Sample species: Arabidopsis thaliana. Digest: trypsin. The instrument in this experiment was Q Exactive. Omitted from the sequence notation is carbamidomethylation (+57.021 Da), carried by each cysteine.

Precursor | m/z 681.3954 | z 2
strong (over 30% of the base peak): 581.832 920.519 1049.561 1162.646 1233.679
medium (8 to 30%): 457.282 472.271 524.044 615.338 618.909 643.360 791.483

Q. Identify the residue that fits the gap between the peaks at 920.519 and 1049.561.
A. Measured gap 129.042 versus residue mass 129.043: a match to glutamate (E).

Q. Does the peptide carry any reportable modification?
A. No.

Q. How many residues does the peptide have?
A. Number of residues: 11.

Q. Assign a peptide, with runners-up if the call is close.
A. KALEEFKELVR 99%

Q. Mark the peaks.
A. 581.832 -> y9^2+, 791.483 -> y6, 920.519 -> y7, 1049.561 -> y8, 1162.646 -> y9, 1233.679 -> y10